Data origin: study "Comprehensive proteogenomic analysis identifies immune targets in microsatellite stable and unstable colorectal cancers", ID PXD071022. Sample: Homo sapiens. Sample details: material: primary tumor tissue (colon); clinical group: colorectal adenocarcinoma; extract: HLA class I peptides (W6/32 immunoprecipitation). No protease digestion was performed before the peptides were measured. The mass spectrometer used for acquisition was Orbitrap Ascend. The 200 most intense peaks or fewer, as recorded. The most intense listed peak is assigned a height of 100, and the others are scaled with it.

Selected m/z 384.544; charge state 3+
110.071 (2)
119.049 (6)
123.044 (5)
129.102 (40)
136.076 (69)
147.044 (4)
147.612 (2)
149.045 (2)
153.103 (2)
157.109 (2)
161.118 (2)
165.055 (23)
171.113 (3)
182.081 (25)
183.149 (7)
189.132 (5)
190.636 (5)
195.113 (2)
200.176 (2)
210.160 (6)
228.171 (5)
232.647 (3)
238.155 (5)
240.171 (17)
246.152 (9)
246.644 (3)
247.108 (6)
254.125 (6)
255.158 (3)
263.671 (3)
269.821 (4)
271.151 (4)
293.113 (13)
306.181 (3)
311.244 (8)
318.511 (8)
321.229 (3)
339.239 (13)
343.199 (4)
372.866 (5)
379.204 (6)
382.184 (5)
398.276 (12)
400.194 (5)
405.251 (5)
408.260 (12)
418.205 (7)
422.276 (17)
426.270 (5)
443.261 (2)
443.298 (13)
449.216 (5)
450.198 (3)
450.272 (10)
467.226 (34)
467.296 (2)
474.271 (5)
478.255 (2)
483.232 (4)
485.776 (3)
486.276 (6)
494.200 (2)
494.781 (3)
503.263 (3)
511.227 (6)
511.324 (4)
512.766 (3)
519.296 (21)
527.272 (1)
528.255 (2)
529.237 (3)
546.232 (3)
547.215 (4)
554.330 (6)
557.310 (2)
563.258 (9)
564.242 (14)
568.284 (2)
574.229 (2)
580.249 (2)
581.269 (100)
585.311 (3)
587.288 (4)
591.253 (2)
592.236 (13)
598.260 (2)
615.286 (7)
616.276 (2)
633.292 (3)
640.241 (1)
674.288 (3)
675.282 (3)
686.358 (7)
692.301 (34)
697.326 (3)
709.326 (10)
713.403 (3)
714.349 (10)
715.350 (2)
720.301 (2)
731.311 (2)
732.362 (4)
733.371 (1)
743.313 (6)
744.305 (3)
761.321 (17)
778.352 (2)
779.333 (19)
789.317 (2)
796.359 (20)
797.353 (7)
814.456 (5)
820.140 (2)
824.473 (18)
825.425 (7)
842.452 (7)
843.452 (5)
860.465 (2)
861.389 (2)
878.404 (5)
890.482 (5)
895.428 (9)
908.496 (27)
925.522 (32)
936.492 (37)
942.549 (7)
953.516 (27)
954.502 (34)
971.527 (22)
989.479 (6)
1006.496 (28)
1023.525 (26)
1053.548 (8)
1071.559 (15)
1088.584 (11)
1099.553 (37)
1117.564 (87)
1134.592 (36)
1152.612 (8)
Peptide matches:
1. KKVSQNREY | 99%
PTMs: none; Theoretical neutral mass: 1150.6095 Da; Share of listed intensity explained: 43%; Source protein: Neutrophil gelatinase-associated lipocalin (LCN2, P80188); Species: Homo sapiens
Fragment annotation: 129.102 (b2²⁺), 136.076 (immonium Y), 182.081 (y1), 200.176 (internal-KV-CO), 228.171 (internal-KV), 240.171 (b2-NH3), 271.151 (internal-NR), 293.113 (y2-H2O), 339.239 (b3-NH3), 382.184 (internal-NRE-H2O), 400.194 (internal-NRE), 426.270 (b4-NH3), 443.261 (internal-KVSQ), 443.298 (b4), 449.216 (y3-H2O), 450.198 (y3-NH3), 467.226 (y3), 485.776 (b8²⁺), 503.263 (y8-H2O²⁺), 528.255 (internal-QNRE), 554.330 (b5-NH3), 563.258 (y4-H2O), 564.242 (y4-NH3), 581.269 (y4), 692.301 (y5-NH3), 709.326 (y5), 778.352 (y6-H2O), 779.333 (y6-NH3), 796.359 (y6), 824.473 (b7-NH3), 878.404 (y7-NH3), 895.428 (y7), 953.516 (b8-NH3), 1006.496 (y8-NH3), 1023.525 (y8)